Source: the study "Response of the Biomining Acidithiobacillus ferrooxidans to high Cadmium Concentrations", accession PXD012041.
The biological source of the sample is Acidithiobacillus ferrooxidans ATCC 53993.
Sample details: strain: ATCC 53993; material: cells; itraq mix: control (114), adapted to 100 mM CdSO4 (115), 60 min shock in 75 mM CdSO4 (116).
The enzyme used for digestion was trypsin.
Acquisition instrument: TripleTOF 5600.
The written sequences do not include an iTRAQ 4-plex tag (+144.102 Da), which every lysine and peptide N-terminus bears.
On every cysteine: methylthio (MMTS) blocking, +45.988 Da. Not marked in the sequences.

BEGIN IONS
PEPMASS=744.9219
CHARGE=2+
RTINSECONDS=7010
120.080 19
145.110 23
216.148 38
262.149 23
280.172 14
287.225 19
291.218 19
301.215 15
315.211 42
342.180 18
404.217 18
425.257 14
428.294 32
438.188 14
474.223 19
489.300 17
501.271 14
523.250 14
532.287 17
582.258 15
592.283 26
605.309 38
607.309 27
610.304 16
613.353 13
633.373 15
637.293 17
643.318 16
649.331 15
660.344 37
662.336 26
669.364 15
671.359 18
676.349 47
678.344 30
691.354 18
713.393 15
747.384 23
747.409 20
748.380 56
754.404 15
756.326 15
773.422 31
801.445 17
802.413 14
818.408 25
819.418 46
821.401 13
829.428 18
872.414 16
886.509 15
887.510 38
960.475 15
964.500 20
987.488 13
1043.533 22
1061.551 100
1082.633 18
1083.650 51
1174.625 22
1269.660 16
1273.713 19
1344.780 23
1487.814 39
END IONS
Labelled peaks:
| m/z | ion |
|---|---|
| 262.15 | y2 |
| 474.22 | y4 |
| 637.29 | y5 |
| 964.50 | y8 |
| 1061.55 | y9 |
| 1174.63 | y10 |
| 1273.71 | y11 |
| 216.15 | b1 |
| 315.21 | b2 |
| 428.29 | b3 |
| 1043.53 | y9-H2O |
| 287.23 | a2 |
Match: AVLPILTYPDSR
Reliability: secure, 99%
Chemical formula: C66[13C]3H113N16[15N]O19
Monoisotopic mass: 1487.8470 Da
Precursor error: -11.9 ppm
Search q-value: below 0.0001
Organism: Acidithiobacillus ferrooxidans
Precursor neutral mass: 1487.829 Da
Order not fixed by the main ion series: I5-T7, P9-D10, S11-R12